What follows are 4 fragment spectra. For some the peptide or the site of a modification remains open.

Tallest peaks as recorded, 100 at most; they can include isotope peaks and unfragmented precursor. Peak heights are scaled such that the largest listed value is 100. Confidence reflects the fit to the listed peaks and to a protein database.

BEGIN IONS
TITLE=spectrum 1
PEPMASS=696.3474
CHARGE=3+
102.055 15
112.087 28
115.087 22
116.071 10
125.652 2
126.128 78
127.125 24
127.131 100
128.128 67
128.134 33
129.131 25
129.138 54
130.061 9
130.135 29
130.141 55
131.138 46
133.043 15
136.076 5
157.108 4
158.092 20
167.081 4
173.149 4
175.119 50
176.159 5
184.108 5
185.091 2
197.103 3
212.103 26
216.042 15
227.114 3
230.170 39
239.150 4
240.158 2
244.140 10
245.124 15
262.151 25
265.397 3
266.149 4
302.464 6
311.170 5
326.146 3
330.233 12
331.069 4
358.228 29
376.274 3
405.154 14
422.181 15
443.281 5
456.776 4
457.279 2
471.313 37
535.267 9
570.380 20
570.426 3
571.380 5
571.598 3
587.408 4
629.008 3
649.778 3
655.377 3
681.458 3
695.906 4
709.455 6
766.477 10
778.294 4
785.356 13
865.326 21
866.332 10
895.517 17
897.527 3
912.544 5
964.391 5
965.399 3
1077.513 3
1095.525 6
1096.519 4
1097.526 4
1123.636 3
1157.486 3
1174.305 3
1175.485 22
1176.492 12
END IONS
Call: (tmt)-QLVRGEPNVSY(ph)IC(cam)SR
How sure: probable
Modifications: a TMT 6/10/11-plex tag on the N-terminus, phosphorylation on Y11 and carbamidomethylation on C13
Calculated mass: 2086.0234 Da
Bonds covered: 11 of 14
Fragment matches: 127.131 (tag reporter) | 126.128 (tag reporter) | 128.128 (tag reporter) | 130.141 (tag reporter) | 129.138 (tag reporter) | 175.119 (y1) | 131.138 (tag reporter) | 230.170 (intact tag) | 471.313 (b2) | 128.134 (tag reporter) | 130.135 (tag reporter) | 358.228 (b1) | 112.087 (immonium R-NH3) | 212.103 (internal PN) | 262.151 (y2) | 129.131 (tag reporter) | 127.125 (tag reporter) | 1175.485 (y9) | 865.326 (y6) | 158.092 (y1-NH3) | 570.380 (b3) | 895.517 (b6-NH3) | 102.055 (immonium E) | 245.124 (y2-NH3) | 133.043 (immonium C(cam)) | 216.042 (immonium Y(ph)) | 422.181 (y3) | 405.154 (y3-NH3) | 330.233 (a1) | 1176.492 (y9 13C) | 766.477 (b5-NH3) | 866.332 (y6 13C) | 244.140 (y2-H2O) | 535.267 (y4) | 709.455 (b4-NH3) | 571.380 (b3 13C) | 136.076 (immonium Y) | 311.170 (internal PNV) | 184.108 (internal PN-CO) | 964.391 (y7) | 912.544 (b6) | 456.776 (b6^2) | 331.069 (internal SY(ph)) | 778.294 (y5) | 157.108 (y1-H2O) | 1157.486 (y9-H2O) | 1123.636 (b8) | 965.399 (y7 13C) | 655.377 (b10^2) | 457.279 (b6^2 13C)

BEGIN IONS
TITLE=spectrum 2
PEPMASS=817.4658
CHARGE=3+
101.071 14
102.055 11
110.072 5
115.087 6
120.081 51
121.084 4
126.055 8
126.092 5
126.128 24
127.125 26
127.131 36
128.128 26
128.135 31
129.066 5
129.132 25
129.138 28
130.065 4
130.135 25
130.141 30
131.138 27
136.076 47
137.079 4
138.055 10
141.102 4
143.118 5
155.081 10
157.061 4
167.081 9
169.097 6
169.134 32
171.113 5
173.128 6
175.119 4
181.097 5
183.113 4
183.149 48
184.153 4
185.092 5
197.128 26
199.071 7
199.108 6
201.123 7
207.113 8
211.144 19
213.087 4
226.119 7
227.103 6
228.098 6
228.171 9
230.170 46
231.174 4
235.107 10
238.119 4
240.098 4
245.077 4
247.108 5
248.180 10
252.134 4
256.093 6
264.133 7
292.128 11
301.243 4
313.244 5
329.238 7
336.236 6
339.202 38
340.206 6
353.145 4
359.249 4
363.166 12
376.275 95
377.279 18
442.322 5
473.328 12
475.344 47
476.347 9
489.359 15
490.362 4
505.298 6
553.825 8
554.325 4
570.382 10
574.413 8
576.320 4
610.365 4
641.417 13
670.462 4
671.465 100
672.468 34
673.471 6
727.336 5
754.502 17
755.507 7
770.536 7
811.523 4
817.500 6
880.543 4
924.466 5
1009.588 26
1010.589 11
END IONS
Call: unidentified

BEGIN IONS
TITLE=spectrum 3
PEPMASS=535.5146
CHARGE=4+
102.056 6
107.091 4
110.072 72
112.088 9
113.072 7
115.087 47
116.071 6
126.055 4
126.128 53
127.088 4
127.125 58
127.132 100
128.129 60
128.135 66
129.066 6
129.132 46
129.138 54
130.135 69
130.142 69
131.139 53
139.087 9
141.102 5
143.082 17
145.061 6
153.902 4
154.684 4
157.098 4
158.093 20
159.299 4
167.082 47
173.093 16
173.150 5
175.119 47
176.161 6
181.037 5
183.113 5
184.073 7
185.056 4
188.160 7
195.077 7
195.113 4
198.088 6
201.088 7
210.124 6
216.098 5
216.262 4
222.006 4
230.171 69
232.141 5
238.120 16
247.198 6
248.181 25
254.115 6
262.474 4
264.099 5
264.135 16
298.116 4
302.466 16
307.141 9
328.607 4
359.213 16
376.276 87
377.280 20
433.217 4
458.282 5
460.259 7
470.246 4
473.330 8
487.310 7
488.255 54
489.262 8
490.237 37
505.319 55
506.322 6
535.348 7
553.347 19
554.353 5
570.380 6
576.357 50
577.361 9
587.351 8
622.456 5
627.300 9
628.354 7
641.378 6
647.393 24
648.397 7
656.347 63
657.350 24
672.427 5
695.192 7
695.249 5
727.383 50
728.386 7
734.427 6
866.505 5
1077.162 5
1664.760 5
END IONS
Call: (tmt)-EEPAAAGSGAAS(ph)PSAAEK(tmt)
How sure: uncertain
Could also be: (tmt)-EEPAAAGS(ph)GAASPSAAEK(tmt) (outside chance)
The peaks do not settle the modification site.
Protein match: Myristoylated alanine-rich C-kinase substrate (MARCKS, P29966)
Fragment matches, taking the likeliest candidate: 127.132 (tag reporter) | 376.276 (y1) | 130.142 (tag reporter) | 130.135 (tag reporter) | 230.171 (intact tag) | 128.135 (tag reporter) | 656.347 (b4) | 128.129 (tag reporter) | 127.125 (tag reporter) | 505.319 (y2) | 129.138 (tag reporter) | 488.255 (b2) | 131.139 (tag reporter) | 126.128 (tag reporter) | 576.357 (y3) | 727.383 (b5) | 129.132 (tag reporter) | 657.350 (b4 13C) | 647.393 (y4) | 377.280 (y1 13C) | 359.213 (b1) | 577.361 (y3 13C) | 489.262 (b2 13C) | 487.310 (y2-H2O) | 628.354 (a4) | 728.386 (b5 13C) | 648.397 (y4 13C) | 460.259 (a2) | 506.322 (y2 13C) | 734.427 (y5) | 102.056 (immonium E) | 198.088 (internal AGS-H2O) | 216.098 (internal AGS) | 470.246 (b2-H2O)

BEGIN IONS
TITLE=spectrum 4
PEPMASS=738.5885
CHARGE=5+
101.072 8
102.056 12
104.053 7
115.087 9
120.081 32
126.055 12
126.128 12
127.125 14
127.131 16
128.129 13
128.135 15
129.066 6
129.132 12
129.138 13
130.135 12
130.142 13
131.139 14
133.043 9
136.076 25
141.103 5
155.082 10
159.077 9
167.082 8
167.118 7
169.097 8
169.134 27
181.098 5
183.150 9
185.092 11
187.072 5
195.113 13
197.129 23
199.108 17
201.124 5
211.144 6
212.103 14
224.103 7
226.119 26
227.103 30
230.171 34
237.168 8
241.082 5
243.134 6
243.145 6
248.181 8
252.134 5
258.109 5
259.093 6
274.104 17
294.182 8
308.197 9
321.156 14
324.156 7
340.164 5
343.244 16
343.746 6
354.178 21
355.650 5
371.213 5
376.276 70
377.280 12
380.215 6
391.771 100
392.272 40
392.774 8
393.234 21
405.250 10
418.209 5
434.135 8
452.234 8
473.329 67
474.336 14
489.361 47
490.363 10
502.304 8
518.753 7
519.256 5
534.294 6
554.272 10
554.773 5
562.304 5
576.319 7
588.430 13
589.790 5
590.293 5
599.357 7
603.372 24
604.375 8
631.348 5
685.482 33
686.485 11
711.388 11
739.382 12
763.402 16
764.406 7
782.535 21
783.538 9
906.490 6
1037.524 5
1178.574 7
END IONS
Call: unknown

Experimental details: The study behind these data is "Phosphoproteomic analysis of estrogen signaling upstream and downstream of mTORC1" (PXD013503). The sample material stems from Homo sapiens. The mass spectrometer used for acquisition was Q Exactive.